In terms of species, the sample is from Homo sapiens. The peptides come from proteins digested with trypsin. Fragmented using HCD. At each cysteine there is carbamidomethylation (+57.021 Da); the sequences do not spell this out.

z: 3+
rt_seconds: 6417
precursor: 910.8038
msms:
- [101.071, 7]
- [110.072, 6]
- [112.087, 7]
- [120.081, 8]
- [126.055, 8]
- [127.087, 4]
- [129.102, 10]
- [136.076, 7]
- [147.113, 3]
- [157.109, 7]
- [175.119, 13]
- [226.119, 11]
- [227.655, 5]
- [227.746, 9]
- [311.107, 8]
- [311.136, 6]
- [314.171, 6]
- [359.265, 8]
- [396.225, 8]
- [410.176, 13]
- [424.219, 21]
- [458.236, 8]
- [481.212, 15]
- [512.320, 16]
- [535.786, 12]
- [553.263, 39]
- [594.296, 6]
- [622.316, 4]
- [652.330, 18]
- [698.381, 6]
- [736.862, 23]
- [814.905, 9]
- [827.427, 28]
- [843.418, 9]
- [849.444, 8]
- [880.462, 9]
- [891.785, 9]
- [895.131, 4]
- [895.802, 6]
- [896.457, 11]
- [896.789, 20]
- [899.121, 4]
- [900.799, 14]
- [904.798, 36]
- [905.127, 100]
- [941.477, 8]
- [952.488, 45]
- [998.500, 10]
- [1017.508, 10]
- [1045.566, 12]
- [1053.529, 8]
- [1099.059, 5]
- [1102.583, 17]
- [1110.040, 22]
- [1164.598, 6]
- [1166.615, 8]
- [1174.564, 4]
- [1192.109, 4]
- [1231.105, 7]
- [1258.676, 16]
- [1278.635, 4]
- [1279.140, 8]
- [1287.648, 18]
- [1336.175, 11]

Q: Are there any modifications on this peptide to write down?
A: The answer is no.

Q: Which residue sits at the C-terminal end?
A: Arginine [R].

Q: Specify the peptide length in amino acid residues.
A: The peptide is 25 residues long.

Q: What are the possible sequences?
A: RLLEGEESRLCEGVGPVNISVSSSR - very strong, 99%

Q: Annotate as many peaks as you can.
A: 112.087: imm. R-NH3, 127.087: b(2)-NH3 2+, 157.109: y(1)-H2O, 175.119: y(1), 512.320: b(4), 535.786: b(9) 2+, 622.316: y(6), 698.381: b(6), 736.862: b(12) 2+, 814.905: b(14) 2+, 827.427: b(7), 843.418: b(15) 2+, 849.444: y(8), 904.798: parent-H2O 3+, 905.127: parent-NH3 3+, 941.477: b(17) 2+, 952.488: y(18) 2+, 998.500: b(18) 2+, 1045.566: y(10), 1053.529: b(9)-NH3, 1102.583: y(11), 1110.040: y(21) 2+, 1166.615: b(10)-NH3, 1174.564: y(22) 2+, 1231.105: y(23) 2+, 1258.676: y(13), 1278.635: b(24) 2+, 1279.140: y(24)-NH3 2+, 1287.648: y(24) 2+

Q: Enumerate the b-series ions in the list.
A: b4, b6, b7, b9, b12, b14, b15, b17, b18 and b24.